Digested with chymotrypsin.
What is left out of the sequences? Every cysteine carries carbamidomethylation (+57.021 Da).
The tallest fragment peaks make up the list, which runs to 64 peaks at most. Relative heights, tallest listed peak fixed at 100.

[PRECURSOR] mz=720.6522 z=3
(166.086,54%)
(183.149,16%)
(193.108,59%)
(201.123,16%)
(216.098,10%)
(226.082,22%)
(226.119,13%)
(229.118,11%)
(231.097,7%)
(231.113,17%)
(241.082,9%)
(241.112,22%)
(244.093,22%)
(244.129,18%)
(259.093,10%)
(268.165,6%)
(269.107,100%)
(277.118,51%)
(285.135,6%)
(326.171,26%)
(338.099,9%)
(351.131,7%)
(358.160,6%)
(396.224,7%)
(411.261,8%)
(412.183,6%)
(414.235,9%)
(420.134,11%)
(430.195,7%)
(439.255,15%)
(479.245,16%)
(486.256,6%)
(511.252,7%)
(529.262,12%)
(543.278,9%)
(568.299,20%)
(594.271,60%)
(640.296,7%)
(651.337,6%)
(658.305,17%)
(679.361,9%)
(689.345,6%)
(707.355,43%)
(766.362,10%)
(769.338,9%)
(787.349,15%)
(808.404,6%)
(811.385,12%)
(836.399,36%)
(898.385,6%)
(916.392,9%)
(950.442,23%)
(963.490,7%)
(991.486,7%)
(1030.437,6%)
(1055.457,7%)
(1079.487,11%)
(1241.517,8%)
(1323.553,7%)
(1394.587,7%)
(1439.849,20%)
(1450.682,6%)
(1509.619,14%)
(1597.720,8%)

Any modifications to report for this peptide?
No, nothing to report.

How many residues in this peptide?
A total of 18 residues.

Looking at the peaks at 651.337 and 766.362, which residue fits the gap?
A difference of 115.025 is observed; it matches aspartate (D), residue mass 115.027.

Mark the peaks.
y1 166.086
internal ID-28 201.123
internal EN-28 216.098
internal EN-18 226.082
internal ID 229.118
internal EE-28 231.097
internal EE-18 241.082
a2 241.112
internal EN 244.093
internal DK 244.129
internal EE 259.093
b2 269.107
y2-18 277.118
y5^2+ 326.171
internal DLE 358.160
internal ADKV 414.235
internal DADK 430.195
internal PIDL 439.255
b4 479.245
internal KVEE 486.256
internal PIDLE 568.299
b5 594.271
y5 651.337
a6 679.361
b6-18 689.345
b6 707.355
y6 766.362
a7 808.404
b7 836.399
b8 950.442
b9 1079.487
b11 1323.553
b12 1394.587
b13 1509.619

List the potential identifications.
HMPIDLENEEDADKVEEF
Confidence in the match: 0.99

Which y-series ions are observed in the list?
y1, y5 and y6.

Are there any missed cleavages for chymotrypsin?
The missed-cleavage count is 1, with no cut after L6.

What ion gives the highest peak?
The m/z 269.107 peak is b2, meaning the first 2 residues (HM), charge 1+.